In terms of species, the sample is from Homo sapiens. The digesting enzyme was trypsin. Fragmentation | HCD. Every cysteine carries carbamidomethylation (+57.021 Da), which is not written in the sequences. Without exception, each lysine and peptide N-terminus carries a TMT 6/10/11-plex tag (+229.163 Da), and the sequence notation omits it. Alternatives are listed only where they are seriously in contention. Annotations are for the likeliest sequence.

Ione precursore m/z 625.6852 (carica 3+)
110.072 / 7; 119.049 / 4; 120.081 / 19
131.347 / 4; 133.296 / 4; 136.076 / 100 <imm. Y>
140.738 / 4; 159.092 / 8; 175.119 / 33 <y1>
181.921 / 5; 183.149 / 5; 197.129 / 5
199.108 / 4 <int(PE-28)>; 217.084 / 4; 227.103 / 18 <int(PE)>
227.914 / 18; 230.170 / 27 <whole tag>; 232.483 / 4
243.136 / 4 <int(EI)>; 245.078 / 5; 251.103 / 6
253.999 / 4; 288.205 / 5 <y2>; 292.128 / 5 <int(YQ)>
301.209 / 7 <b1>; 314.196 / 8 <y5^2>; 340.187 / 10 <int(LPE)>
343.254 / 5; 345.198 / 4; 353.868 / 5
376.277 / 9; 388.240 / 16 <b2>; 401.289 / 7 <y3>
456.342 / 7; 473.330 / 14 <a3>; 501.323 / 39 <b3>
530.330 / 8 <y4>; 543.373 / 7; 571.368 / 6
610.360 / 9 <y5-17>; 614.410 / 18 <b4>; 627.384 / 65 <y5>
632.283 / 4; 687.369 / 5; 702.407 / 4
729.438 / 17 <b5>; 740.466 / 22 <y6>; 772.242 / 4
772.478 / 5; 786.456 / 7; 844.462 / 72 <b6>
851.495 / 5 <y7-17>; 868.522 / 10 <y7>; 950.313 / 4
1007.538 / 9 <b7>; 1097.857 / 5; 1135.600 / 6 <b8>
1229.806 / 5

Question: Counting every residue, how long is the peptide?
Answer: Residue count: 14.

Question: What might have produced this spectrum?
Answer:
1) ASLLDDYQLPEILR (99%)

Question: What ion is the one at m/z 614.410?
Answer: The ion observed at m/z 614.410 is b4. It represents the first 4 residues (ASLL), charge 1+.

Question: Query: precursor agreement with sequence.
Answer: Calc. m/z 625.6857, error -0.8 ppm.

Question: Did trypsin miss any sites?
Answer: None.

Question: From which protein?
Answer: ATP-dependent DNA/RNA helicase DHX36 (DHX36, Q9H2U1), residues 620 to 633.